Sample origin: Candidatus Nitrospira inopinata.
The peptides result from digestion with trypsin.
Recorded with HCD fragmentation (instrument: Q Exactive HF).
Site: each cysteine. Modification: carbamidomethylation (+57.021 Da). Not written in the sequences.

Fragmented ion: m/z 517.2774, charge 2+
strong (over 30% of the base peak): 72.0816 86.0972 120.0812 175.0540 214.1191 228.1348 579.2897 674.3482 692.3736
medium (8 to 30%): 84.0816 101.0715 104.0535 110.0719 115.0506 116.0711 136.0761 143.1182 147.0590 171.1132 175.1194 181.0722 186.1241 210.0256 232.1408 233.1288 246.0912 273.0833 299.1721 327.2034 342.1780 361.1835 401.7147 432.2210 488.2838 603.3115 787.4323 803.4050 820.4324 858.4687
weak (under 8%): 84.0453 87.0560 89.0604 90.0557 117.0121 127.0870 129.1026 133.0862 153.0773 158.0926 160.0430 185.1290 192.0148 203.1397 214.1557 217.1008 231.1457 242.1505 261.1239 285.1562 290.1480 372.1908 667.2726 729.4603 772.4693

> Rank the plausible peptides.
(carb)-AVQLFAEGR (confidence 85%)

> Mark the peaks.
imm. V 72.08
imm. E-H2O 84.05
imm. L/I 86.10
a1 87.06
imm. Q 101.07
b1 115.05
imm. F 120.08
y1-NH3 158.09
y1 175.12
a2 186.12
b2 214.12
int(QL-CO) 214.16
int(VQ) 228.13
y2 232.14
int(QL) 242.15
y5^2 290.15
b3 342.18
y3 361.18
y7-H2O^2 401.71
y4 432.22
y5 579.29
y6 692.37
y7-NH3 803.41
y7 820.43

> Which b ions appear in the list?
b1, b2 and b3.